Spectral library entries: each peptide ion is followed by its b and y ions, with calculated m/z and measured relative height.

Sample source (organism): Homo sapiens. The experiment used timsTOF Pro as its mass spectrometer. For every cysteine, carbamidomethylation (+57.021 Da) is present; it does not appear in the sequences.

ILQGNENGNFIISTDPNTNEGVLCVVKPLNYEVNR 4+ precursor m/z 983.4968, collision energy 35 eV
655.3409	87	b6
826.4053	96	b8
880.4798	16	y15 2+
940.4483	76	b9
1004.5160	11	y8
1087.5167	42	b10
1158.0942	50	y20 2+
1200.6007	50	b11
1215.6078	100	y21 2+
1231.6793	34	y10
1309.6476	31	y23 2+
1313.6848	45	b12

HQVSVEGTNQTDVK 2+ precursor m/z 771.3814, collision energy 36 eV
246.1812	65	y2
462.2558	9	y4
551.2936	100	b5
590.3144	78	y5
737.3577	54	b7
862.4265	60	y8
991.4691	50	y9
1177.5696	40	y11
1181.5546	10	b11
1276.6379	51	y12

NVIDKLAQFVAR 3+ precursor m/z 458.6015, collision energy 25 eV
345.2245	74	y3
466.7874	83	y8 2+
492.2929	98	y4
524.3009	78	y9 2+
580.8430	100	y10 2+
620.3515	61	y5
691.3886	62	y6
804.4727	73	y7
1047.5946	41	y9

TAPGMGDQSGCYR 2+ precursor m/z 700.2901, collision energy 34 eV
555.2344	48	y4
642.2664	100	y5
770.3250	50	y6
885.3519	40	y7
942.3734	28	y8
1073.4139	19	y9
1130.4353	48	y10
1227.4882	32	y11

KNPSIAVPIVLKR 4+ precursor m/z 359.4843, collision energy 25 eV
243.1452	33	b2
340.1979	40	b3
416.2980	34	y3
427.2299	41	b4
515.3664	100	y4
540.3140	29	b5
628.4504	54	y5
725.5032	40	y6

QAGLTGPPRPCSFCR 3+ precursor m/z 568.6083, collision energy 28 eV
257.1244	46	b3
482.2180	40	y3
540.2473	38	y8 2+
569.2501	28	y4
588.7737	96	y9 2+
617.2844	63	y10 2+
667.8082	100	y11 2+
724.3503	31	y12 2+
729.2807	21	y5
752.8610	38	y13 2+
788.3796	31	y14 2+
826.3334	25	y6

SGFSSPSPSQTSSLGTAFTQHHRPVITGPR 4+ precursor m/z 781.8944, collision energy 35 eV
272.1661	58	y5 2+
292.1292	42	b3
329.1932	63	y3
379.1612	31	b4
430.2408	29	y4
448.2773	48	y8 2+
466.1932	62	b5
516.8067	47	y9 2+
563.2460	54	b6
585.3362	52	y10 2+
650.2780	12	b7
699.8893	71	y12 2+
739.4461	40	y7
773.4235	46	y13 2+
808.9421	13	y14 2+
859.4659	49	y15 2+
887.9766	100	y16 2+
944.5187	29	y17 2+
962.4214	37	b10
988.0347	71	y18 2+
1031.5507	31	y19 2+
1063.4691	39	b11
1082.0745	57	y20 2+
1146.1038	62	y21 2+
1189.6199	43	y22 2+
1237.5331	33	b13
1238.1462	44	y23 2+

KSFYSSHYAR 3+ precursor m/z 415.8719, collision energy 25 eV
246.1561	33	y2
317.1588	73	y5 2+
363.2027	21	b3
409.2194	52	y3
419.1981	27	b7 2+
442.2065	55	y7 2+
546.2783	100	y4
559.2567	72	y9 2+
633.3104	34	y5
720.3423	49	y6
883.4057	52	y7

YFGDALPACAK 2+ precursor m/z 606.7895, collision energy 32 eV
311.1390	8	b2
368.1605	4	b3
378.1806	17	y3
449.2177	8	y4
483.1874	6	b4
546.2704	100	y5
554.2245	2	b5
659.3545	12	y6
667.3086	2	b6
730.3916	10	y7
845.4186	7	y8
902.4400	15	y9
1049.5084	11	y10

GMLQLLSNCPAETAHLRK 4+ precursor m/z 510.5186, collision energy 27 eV
416.2980	100	y3
427.7458	50	y7 2+
511.7907	71	y9 2+
543.2960	81	b5
553.3569	77	y4
805.4276	86	y14 2+
854.4843	47	y7
1022.5742	36	y9

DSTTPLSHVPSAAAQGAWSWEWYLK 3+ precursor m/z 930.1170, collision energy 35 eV
260.1969	59	y2
405.1616	52	b4
423.2602	48	y3
469.7325	49	b9 2+
502.2144	36	b5
561.7749	91	b11 2+
609.3395	69	y4
615.2985	40	b6
632.8120	100	b13 2+
634.8086	27	y9 2+
727.3486	49	y11 2+
738.3821	81	y5
760.8706	66	b16 2+
796.3892	55	b17 2+
839.3893	38	b8
877.4203	17	y15 2+
889.4288	91	b18 2+
924.4614	73	y6
925.9467	19	y16 2+
938.4578	48	b9
1011.4935	48	y7
1090.5059	41	b21 2+
1192.5947	19	y21 2+
1193.5797	68	b12
1197.5728	64	y8
1268.6099	23	y9
1325.6313	45	y10
1335.6539	23	b14
1520.7340	27	b16

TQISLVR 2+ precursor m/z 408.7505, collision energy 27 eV
230.1135	7	b2
274.1874	17	y2
343.1976	8	b3
387.2714	18	y3
474.3035	63	y4
587.3875	100	y5
642.3821	5	b6
715.4461	7	y6